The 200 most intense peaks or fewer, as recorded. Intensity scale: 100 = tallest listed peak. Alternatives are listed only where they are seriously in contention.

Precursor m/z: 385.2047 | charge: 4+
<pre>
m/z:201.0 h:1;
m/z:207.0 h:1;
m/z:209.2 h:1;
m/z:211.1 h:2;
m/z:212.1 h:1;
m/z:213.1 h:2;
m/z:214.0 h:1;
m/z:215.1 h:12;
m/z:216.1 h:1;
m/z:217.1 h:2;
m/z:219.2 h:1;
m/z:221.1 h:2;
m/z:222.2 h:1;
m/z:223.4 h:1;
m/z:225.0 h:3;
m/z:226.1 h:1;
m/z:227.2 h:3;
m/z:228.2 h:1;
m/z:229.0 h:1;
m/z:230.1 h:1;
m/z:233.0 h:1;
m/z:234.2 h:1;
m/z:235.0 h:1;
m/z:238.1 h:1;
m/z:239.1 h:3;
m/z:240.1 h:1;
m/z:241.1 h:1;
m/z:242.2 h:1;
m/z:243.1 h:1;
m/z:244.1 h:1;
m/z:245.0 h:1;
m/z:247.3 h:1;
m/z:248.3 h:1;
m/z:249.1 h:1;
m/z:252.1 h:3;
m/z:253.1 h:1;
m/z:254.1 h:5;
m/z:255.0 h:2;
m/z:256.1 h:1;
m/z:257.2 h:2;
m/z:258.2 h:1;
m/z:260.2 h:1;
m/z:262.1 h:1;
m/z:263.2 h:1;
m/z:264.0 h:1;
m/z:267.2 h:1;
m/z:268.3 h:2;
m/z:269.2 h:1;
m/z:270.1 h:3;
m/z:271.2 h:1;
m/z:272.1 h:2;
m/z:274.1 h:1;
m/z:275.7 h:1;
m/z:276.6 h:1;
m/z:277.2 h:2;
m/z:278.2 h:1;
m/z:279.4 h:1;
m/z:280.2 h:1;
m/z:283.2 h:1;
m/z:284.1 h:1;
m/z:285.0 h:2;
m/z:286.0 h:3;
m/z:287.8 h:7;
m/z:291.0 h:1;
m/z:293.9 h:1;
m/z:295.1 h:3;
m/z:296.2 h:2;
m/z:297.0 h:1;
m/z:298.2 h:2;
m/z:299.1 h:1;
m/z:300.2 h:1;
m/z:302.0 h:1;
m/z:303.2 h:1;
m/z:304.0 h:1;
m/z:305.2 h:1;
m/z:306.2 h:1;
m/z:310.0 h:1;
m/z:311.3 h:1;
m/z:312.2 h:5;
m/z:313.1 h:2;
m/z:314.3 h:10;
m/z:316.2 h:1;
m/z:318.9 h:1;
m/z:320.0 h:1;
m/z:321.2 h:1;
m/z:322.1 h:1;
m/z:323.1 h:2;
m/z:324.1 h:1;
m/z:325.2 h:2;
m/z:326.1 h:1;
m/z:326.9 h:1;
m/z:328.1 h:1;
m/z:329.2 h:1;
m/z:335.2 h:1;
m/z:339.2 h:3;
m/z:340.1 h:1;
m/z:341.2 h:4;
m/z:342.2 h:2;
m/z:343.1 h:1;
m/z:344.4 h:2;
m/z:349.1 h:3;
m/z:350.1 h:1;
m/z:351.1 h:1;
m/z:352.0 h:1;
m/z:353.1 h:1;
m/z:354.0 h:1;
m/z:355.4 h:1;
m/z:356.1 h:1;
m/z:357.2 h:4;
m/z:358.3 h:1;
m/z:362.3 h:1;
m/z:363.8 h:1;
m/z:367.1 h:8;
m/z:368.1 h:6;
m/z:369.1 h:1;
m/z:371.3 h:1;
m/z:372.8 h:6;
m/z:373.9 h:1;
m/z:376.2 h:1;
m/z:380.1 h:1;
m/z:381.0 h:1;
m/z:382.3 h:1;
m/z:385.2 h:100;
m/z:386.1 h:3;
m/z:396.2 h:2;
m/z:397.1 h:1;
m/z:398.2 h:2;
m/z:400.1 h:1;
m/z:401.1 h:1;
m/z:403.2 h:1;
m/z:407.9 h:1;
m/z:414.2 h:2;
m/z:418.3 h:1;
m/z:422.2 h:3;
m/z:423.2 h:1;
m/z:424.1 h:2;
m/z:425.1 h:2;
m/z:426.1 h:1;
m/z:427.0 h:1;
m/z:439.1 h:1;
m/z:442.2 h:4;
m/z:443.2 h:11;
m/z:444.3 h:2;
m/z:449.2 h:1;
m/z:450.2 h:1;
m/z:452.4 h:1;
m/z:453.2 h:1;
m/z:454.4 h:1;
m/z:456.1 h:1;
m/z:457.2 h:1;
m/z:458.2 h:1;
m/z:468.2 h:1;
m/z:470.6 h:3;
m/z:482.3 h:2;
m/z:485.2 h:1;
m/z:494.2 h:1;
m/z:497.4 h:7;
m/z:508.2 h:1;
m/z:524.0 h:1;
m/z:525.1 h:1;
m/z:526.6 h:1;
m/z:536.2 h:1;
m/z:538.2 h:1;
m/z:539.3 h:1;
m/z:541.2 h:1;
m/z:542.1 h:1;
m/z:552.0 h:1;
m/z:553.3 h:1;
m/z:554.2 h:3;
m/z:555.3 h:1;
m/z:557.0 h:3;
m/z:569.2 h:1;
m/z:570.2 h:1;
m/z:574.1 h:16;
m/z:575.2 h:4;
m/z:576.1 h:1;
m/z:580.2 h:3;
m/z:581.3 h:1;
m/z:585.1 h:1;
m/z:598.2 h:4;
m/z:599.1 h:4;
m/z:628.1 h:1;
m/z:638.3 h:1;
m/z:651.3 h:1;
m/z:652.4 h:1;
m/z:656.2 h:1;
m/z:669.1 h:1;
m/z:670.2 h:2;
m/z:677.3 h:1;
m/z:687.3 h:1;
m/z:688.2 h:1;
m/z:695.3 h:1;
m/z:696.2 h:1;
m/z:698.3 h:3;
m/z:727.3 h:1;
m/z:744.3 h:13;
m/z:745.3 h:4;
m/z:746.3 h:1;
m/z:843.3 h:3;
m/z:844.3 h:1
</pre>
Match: GVKPDTPVGIMMHR, 99%
Mods: none; Calculated mass: 1536.7905 Da; Matched intensity: 24%; From protein: Plipastatin synthase subunit D (ppsD, P94459); Location: 2579-2592; Organism: Bacillus subtilis; Residues whose order the peaks leave open: G1-K3, P4-D5, H13-R14
Identified fragments: 257.2 -> a3 | 285.0 -> b3 | 287.8 -> y4 2+ | 312.2 -> y2 | 314.3 -> y8 3+ | 372.8 -> y6 2+ | 422.2 -> y7 2+ | 443.2 -> y3 | 444.3 -> y3 isotope | 470.6 -> y8 2+ | 497.4 -> b5 | 574.1 -> y4 | 575.2 -> y4 isotope | 580.2 -> b6-H2O | 581.3 -> b6-H2O isotope | 598.2 -> b6 | 687.3 -> y5 | 688.2 -> y5 isotope | 695.3 -> b7 | 744.3 -> y6 | 745.3 -> y6 isotope | 843.3 -> y7 | 844.3 -> y7 isotope

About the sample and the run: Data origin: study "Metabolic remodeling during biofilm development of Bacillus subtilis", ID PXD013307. The sample is from Bacillus subtilis subsp. subtilis NCIB 3610 = ATCC 6051 = DSM 10. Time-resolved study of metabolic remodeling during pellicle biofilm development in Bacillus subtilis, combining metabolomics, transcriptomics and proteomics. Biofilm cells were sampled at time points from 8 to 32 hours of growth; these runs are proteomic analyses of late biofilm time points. Digested with trypsin. How were the ions fragmented? By HCD. Fragment tolerance: 0.5 m/z.